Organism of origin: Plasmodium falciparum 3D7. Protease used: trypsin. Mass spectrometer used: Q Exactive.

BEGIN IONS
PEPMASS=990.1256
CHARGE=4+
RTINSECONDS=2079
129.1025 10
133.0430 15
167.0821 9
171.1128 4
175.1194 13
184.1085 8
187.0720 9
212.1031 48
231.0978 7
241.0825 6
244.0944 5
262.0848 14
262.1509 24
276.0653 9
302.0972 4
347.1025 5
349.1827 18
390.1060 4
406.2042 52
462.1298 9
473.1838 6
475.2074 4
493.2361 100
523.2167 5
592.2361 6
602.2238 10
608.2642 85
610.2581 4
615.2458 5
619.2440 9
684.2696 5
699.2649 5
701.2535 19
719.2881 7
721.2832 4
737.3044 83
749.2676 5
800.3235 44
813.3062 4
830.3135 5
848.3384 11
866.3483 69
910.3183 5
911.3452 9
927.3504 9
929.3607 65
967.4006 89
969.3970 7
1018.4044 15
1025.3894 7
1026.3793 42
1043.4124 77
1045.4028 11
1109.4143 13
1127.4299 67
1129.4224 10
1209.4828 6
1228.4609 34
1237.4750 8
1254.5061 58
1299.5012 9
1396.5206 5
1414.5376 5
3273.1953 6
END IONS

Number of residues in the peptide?
The peptide is 36 residues long.

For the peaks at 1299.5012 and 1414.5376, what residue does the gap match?
The distance between the peaks is 115.0364, which fits the residue mass of aspartate (D), 115.0269.

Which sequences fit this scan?
(-17.03)-QEGDKC(+57.02)VENPNPTC(+57.02)NENNGGC(+57.02)DADATC(+57.02)TEEDSGSSR
Match confidence: 0.99

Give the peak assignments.
175.12: y1
262.15: y2
349.18: y3
406.20: y4
493.24: y5
608.26: y6
737.30: y7
866.35: y8
967.40: y9
1127.43: y10
1228.46: y11
1299.50: y12
1414.54: y13
241.08: b2
701.25: b6
800.32: b7
929.36: b8
1043.41: b9
1254.51: b11
719.29: y7-H2O
848.34: y8-H2O
1109.41: y10-H2O
1396.52: y13-H2O
699.26: y13-NH3 2+
523.22: b5-H2O
911.35: b8-H2O
1025.39: b9-H2O
1026.38: b9-NH3
1237.48: b11-NH3
619.24: b11-NH3 2+
184.11: NP-CO internal
187.07: EG internal
212.10: NP internal
231.10: TE internal
244.09: EN internal
262.08: TC(+57.02) internal
276.07: C(+57.02)D internal
302.10: EGD internal
347.10: C(+57.02)DA internal
390.11: GGC(+57.02)D internal
462.13: C(+57.02)DAD internal
473.18: NPTC(+57.02) internal
602.22: PTC(+57.02)NE internal
133.04: imm(C(cam))